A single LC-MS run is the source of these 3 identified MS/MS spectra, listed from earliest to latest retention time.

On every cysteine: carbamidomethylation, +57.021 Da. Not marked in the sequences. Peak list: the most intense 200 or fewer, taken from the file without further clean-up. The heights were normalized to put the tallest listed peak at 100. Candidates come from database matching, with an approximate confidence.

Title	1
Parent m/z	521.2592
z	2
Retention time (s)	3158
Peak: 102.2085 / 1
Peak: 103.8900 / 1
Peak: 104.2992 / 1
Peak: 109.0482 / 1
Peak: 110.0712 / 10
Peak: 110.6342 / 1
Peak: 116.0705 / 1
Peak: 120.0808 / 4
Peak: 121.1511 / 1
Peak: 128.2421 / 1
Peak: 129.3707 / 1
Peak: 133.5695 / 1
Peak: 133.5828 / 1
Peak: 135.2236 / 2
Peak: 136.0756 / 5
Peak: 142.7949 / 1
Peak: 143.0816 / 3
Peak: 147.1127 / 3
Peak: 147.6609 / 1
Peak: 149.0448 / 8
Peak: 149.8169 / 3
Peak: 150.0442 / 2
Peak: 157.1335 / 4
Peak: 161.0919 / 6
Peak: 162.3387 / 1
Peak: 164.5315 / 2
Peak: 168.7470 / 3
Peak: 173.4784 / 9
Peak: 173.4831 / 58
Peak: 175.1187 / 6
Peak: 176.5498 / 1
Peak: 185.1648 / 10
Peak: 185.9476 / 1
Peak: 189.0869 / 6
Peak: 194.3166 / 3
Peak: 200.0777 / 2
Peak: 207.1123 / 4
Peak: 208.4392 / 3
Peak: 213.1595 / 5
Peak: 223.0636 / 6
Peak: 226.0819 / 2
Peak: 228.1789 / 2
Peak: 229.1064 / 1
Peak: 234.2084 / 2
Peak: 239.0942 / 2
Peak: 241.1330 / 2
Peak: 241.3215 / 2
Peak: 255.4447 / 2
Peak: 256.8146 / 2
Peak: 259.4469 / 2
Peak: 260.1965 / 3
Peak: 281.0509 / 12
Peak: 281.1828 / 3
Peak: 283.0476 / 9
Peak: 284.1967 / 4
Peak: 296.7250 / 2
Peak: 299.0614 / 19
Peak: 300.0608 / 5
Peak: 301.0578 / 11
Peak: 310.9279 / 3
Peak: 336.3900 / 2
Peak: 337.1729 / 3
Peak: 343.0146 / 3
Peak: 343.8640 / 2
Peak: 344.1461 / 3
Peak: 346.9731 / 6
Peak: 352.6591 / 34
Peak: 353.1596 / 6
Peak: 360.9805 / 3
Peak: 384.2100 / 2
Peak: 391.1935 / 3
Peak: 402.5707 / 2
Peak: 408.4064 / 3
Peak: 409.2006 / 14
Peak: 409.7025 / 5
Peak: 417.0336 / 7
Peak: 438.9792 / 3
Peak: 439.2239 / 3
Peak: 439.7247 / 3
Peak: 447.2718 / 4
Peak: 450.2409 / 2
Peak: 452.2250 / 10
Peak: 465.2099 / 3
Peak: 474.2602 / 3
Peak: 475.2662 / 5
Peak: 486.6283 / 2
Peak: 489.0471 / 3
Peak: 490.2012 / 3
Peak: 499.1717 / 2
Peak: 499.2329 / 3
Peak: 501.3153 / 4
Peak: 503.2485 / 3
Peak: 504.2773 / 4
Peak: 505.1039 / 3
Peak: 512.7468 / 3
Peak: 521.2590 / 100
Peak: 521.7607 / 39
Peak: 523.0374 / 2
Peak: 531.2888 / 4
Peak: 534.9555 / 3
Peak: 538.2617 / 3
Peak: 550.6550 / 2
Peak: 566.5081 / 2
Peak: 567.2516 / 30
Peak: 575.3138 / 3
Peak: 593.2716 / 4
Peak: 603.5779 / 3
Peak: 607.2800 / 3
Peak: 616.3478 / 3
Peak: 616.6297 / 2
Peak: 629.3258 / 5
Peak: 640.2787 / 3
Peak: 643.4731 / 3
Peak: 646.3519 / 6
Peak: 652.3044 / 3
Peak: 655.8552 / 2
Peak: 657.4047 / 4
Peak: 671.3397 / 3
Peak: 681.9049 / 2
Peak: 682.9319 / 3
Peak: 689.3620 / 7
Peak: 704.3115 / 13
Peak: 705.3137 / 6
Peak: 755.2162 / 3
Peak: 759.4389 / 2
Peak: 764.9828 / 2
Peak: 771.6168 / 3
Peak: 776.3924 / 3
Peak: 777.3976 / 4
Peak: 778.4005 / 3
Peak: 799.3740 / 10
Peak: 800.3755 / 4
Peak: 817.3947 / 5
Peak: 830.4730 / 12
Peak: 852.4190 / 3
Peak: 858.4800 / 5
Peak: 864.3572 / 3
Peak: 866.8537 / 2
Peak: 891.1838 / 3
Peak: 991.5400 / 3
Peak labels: y(1) = 175.1187, y(3) = 452.2250, y(4) = 567.2516, y(5) = 704.3115, y(5)²⁺ = 352.6591, y(6) = 817.3947, y(6)²⁺ = 409.2006, b(4) = 475.2662, y(5)-NH3²⁺ = 344.1461, b(2)-H2O = 207.1123, a(4) = 447.2718, precursor-NH3²⁺ = 512.7468, precursor²⁺ = 521.2590, immonium H = 110.0712, immonium Y = 136.0756, y(5)²⁺ M+1 = 353.1596, y(6)²⁺ M+1 = 409.7025, precursor²⁺ M+1 = 521.7607, y(5) M+1 = 705.3137
Peptide: (-17.03)-QILHDNYR (0.98)
Likely co-fragmented peptide: LVALAAGSNVK (2+), giving y(1) = 147.1127, b(2) = 213.1595, b(3) = 284.1967, y(5) = 504.2773, y(6) = 575.3138, y(7) = 646.3519, y(8) = 759.4389, y(9) = 830.4730

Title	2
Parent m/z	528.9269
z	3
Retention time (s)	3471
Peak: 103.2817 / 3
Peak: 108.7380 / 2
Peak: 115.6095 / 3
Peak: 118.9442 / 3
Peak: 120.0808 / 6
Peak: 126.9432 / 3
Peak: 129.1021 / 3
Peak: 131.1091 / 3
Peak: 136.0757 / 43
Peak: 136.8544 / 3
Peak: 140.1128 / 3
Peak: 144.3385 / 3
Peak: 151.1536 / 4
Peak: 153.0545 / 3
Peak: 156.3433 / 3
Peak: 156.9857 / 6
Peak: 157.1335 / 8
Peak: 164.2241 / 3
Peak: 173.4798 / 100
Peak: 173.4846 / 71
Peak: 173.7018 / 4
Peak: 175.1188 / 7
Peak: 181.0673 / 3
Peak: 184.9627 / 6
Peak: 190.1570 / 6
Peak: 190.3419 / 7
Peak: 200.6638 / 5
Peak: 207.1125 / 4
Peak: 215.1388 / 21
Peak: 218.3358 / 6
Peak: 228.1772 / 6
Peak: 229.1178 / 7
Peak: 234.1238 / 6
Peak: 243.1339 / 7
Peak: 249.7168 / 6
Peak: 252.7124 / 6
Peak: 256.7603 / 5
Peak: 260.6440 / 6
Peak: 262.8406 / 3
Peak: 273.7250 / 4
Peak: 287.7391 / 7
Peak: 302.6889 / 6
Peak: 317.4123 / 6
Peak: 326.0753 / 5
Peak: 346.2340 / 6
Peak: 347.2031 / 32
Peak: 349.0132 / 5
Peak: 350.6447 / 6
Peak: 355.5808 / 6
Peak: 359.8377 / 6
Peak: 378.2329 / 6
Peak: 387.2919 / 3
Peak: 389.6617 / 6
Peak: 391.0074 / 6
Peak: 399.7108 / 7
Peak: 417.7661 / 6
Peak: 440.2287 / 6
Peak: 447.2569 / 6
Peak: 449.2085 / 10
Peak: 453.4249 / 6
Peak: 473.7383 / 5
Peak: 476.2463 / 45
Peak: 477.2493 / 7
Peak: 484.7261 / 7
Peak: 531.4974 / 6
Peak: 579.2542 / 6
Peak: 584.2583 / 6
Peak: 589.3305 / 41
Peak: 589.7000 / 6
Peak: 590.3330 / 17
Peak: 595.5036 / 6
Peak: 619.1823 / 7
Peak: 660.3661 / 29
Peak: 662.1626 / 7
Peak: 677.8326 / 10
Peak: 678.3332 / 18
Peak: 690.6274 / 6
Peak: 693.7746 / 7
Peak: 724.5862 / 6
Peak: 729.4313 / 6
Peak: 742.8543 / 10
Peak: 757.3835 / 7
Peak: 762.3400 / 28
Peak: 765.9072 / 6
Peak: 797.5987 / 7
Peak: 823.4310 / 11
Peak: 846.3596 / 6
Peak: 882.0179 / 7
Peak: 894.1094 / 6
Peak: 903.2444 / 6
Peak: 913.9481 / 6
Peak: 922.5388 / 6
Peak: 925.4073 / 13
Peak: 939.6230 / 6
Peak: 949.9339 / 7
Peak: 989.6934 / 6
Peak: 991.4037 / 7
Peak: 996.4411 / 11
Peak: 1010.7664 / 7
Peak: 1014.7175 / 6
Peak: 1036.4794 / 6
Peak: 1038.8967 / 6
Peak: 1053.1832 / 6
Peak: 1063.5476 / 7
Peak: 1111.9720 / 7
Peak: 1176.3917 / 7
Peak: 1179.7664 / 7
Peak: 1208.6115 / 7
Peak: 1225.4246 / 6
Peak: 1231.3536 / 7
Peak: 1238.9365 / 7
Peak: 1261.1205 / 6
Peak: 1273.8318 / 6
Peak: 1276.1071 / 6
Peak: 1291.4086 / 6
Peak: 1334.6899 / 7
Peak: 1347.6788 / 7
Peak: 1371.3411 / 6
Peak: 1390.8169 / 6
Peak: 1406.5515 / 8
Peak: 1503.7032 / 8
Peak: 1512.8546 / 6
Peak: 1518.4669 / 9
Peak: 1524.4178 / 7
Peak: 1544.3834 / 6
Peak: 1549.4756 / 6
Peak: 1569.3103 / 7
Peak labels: y(1) = 175.1188, y(3) = 347.2031, y(4) = 476.2463, y(5) = 589.3305, y(6) = 660.3661, y(7) = 823.4310, b(8) = 762.3400, b(9) = 925.4073, b(10) = 996.4411, immonium F = 120.0808, immonium Y = 136.0757, y(4) M+1 = 477.2493, y(5) M+1 = 590.3330
Peptide: DKFAGGGEYALETAR (0.90)

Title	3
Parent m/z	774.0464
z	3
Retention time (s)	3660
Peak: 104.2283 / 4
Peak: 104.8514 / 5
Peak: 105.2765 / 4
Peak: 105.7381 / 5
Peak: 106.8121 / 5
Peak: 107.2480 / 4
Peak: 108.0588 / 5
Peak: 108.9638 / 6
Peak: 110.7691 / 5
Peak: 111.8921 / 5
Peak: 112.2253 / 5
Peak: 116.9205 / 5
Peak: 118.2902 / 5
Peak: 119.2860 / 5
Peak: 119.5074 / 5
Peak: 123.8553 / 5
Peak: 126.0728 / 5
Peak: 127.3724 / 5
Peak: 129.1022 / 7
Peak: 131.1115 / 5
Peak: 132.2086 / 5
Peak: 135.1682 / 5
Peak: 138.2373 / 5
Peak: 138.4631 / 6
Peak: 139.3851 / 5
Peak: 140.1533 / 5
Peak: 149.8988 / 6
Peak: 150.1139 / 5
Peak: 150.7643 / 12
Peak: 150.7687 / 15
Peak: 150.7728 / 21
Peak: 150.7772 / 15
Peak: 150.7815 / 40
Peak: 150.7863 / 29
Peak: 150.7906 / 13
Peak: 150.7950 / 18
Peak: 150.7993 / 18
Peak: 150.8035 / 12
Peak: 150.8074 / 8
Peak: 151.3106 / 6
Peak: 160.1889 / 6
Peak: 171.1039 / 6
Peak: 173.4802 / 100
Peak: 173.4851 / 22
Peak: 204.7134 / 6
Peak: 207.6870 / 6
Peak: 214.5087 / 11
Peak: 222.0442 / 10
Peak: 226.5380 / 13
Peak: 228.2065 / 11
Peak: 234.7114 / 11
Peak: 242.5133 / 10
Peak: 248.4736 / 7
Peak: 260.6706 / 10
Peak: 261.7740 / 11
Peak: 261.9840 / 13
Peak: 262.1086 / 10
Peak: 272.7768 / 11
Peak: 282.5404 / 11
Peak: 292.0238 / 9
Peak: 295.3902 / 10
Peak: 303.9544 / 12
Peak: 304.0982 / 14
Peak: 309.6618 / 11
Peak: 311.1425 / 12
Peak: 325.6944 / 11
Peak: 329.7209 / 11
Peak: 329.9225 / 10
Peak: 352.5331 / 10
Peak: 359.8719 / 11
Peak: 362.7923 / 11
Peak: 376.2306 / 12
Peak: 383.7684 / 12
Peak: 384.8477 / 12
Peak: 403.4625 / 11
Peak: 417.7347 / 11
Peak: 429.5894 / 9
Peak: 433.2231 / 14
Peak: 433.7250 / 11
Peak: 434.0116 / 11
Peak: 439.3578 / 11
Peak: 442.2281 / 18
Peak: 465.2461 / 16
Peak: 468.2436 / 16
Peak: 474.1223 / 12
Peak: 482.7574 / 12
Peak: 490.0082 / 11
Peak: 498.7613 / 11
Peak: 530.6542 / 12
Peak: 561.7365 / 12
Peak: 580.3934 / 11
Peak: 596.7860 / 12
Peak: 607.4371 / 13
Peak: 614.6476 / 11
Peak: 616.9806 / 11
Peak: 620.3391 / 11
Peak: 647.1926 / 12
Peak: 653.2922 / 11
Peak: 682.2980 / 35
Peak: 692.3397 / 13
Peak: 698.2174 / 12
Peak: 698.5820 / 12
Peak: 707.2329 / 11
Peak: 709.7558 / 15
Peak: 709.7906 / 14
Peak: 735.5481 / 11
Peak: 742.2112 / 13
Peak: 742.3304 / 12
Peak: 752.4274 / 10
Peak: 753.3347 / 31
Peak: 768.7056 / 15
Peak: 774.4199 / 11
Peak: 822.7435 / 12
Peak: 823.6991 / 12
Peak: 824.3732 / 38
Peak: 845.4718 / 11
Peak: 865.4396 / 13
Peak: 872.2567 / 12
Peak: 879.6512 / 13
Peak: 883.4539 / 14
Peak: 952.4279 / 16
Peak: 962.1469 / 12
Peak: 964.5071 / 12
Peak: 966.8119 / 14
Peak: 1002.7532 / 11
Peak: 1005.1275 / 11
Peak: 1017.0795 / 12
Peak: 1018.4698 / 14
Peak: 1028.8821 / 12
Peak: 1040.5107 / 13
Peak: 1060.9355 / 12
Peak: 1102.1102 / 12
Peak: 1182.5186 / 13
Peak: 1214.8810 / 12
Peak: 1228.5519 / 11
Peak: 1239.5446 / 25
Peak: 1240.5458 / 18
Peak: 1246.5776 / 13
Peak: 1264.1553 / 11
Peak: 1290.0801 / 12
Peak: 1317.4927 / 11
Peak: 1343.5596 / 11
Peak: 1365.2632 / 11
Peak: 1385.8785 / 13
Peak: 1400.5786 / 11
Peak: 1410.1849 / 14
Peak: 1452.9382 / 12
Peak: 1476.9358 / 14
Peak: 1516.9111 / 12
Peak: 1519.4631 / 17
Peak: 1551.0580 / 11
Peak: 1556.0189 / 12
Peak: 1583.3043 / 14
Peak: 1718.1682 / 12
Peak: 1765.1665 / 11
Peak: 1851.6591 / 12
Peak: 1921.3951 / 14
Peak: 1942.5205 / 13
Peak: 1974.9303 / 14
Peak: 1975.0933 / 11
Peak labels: y(5) = 465.2461, y(7) = 682.2980, y(8) = 753.3347, y(9) = 824.3732, y(10) = 952.4279, y(12) = 1182.5186, y(13) = 1239.5446, b(9) = 883.4539, b(9)²⁺ = 442.2281, b(13)²⁺ = 620.3391, y(1)-H2O = 129.1022, b(4)-H2O = 468.2436, b(9)-H2O = 865.4396, b(9)-H2O²⁺ = 433.2231, b(10)-H2O = 964.5071, b(10)-H2O²⁺ = 482.7574, b(9)-H2O²⁺ M+1 = 433.7250, y(13) M+1 = 1240.5458
Peptide: EVKEPATGAVVGTEQAAGCGGFGK (0.90)

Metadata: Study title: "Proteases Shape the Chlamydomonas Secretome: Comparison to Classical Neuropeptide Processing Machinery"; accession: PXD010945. Sample origin: Chlamydomonas reinhardtii. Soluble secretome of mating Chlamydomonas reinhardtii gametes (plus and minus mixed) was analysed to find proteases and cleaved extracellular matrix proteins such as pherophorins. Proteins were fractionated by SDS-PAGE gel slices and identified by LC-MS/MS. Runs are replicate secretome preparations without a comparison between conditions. Experimental condition: material: soluble secretome of mating gametes; extract: SDS-PAGE gel slice, tryptic digest. The proteins had been digested by trypsin. Instrument and fragmentation method: Orbitrap Fusion, HCD.